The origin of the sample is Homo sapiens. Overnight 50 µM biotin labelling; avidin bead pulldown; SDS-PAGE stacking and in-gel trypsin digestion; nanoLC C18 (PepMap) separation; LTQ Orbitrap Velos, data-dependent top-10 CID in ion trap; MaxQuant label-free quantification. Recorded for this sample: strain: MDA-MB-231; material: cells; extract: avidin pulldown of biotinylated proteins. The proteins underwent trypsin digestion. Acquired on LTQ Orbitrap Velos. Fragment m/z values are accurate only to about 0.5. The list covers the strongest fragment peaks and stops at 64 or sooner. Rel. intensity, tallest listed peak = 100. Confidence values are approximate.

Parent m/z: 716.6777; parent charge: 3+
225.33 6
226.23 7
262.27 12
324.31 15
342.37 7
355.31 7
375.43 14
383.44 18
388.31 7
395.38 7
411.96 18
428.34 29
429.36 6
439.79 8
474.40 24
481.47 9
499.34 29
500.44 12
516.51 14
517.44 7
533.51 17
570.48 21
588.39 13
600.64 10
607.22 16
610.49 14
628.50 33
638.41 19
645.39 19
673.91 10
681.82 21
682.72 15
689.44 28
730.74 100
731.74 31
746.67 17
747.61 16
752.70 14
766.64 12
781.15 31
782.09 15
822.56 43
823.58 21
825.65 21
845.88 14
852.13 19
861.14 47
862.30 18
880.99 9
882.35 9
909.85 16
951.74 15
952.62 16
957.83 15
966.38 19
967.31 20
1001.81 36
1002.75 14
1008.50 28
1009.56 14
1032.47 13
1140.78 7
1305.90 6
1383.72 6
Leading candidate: ASGDKETPPAE[+57.0215]GEGHEAPIAK
Match probability: 0.35
Not ruled out: [+57.0215]-ASGDKETPPAEGEGHEAPIAK (confidence 0.20); ASGDKETPPAEGE[+57.0215]GHEAPIAK (confidence 0.10)
The peaks do not settle the modification site.
Neutral mass: 2147.011 Da
Annotated peaks (top candidate):
428.34	y4
499.34	y5
628.50	y6
383.44	y7^2+
822.56	y8
411.96	y8^2+
951.74	y9
1008.50	y10
681.82	y13^2+
730.74	y14^2+
781.15	y15^2+
845.88	y16^2+
967.31	y18^2+
645.39	y18^3+
588.39	b6
689.44	b7
1140.78	b11
1383.72	b14
825.65	b16^2+
861.14	b17^2+
966.38	b19^2+
1001.81	b20^2+
610.49	y6-18
852.13	b17-18^2+
481.47	y5-18 or y14-18^3+
909.85	y17^2+ or b18^2+
429.36	y4 isotope
500.44	y5 isotope
823.58	y8 isotope
1009.56	y10 isotope